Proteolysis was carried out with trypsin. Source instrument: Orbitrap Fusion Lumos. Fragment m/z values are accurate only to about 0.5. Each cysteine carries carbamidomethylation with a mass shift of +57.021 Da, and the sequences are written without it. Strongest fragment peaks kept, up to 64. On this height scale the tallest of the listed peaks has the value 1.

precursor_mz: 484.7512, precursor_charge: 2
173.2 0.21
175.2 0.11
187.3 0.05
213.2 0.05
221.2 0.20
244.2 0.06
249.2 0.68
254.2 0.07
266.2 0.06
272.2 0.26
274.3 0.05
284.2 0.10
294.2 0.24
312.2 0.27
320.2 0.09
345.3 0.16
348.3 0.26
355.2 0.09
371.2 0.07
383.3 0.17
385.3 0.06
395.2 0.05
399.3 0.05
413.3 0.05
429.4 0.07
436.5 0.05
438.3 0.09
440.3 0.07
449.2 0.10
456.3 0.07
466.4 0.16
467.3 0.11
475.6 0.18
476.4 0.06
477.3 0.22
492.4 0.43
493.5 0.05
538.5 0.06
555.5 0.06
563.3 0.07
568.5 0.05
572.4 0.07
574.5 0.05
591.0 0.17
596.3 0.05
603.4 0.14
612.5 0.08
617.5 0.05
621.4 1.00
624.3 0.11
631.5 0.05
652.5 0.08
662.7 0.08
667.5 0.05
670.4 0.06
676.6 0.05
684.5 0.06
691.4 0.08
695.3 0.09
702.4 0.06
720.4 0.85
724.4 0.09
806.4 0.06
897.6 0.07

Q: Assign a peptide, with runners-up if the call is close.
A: [-17.0265]-QHVEFAVR
Probability: 99%

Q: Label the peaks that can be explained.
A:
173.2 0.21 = unknown
175.2 0.11 = y1
187.3 0.05 = unknown
213.2 0.05 = unknown
221.2 0.20 = a2
244.2 0.06 = unknown
249.2 0.68 = b2
254.2 0.07 = unknown
266.2 0.06 = unknown
272.2 0.26 = unknown
274.3 0.05 = y2
284.2 0.10 = unknown
294.2 0.24 = unknown
312.2 0.27 = unknown
320.2 0.09 = a3
345.3 0.16 = y3
348.3 0.26 = b3
355.2 0.09 = unknown
371.2 0.07 = unknown
383.3 0.17 = unknown
385.3 0.06 = unknown
395.2 0.05 = unknown
399.3 0.05 = unknown
413.3 0.05 = unknown
429.4 0.07 = y7 2+
436.5 0.05 = unknown
438.3 0.09 = unknown
440.3 0.07 = unknown
449.2 0.10 = a4
456.3 0.07 = unknown
466.4 0.16 = unknown
467.3 0.11 = unknown
475.6 0.18 = unknown
476.4 0.06 = unknown
477.3 0.22 = b4
492.4 0.43 = y4
493.5 0.05 = y4 isotope
538.5 0.06 = unknown
555.5 0.06 = unknown
563.3 0.07 = unknown
568.5 0.05 = unknown
572.4 0.07 = unknown
574.5 0.05 = unknown
591.0 0.17 = unknown
596.3 0.05 = a5
603.4 0.14 = y5-H2O
612.5 0.08 = unknown
617.5 0.05 = unknown
621.4 1.00 = y5
624.3 0.11 = b5
631.5 0.05 = unknown
652.5 0.08 = unknown
662.7 0.08 = unknown
667.5 0.05 = unknown
670.4 0.06 = unknown
676.6 0.05 = unknown
684.5 0.06 = unknown
691.4 0.08 = unknown
695.3 0.09 = b6
702.4 0.06 = y6-H2O
720.4 0.85 = y6
724.4 0.09 = unknown
806.4 0.06 = unknown
897.6 0.07 = unknown

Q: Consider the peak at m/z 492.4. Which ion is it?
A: m/z 492.4 is y4: the last 4 residues (FAVR), charge 1+.

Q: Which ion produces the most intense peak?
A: m/z 621.4 is assigned as y5, that is, the last 5 residues (EFAVR), charge 1+.

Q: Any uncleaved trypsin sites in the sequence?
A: No, none.

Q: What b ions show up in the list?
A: b2, b3, b4, b5 and b6.